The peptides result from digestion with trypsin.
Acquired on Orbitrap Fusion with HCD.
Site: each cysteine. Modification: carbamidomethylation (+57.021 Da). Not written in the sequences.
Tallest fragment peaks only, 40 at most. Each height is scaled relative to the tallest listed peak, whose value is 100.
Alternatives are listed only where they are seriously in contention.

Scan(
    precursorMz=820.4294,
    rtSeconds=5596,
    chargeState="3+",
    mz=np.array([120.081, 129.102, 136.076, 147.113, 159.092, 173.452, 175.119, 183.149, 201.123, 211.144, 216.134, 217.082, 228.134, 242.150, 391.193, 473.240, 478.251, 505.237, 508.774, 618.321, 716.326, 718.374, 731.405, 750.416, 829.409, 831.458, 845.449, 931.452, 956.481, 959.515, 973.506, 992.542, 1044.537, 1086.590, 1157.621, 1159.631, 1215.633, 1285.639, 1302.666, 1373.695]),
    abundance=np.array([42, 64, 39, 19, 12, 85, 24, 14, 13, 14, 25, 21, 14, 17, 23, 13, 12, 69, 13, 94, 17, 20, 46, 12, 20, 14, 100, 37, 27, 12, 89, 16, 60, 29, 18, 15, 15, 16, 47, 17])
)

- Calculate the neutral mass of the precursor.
  Using (m/z − 1.00728) × 3, the mass is 2458.266 Da.

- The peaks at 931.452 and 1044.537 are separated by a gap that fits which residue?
  For a gap of 113.085, the match is leucine or isoleucine (L/I), with residue mass 113.084.

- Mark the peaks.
  175.119 y1 +R
391.193 y3 +SE
505.237 y4 +N
618.321 y5 +I
731.405 y6 +L
845.449 y7 +N
973.506 y8 +Q
1086.590 y9 +L
1215.633 y10 +E
1302.666 y11 +S
216.134 b2 +SK
931.452 b8
1044.537 b9 +I
1157.621 b10 +I
1373.695 b12 +SE
956.481 y8-NH3
478.251 y8-H2O(2+)
1285.639 y11-NH3
183.149 int. PL-CO
201.123 int. IS
211.144 int. PL
217.082 int. SE
228.134 int. NI
242.150 int. LQ
473.240 int. PLFD
716.326 int. PLFDEN
120.081 F immonium

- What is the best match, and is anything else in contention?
  SKPLFDENIISELQNLINSER (99%)

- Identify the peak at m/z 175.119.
  Ion: y1. m/z: 175.119. Corresponds to the last residue (R), charge 1+.

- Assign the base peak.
  Peak m/z 845.449 -> y7: the last 7 residues (NLINSER), charge 1+.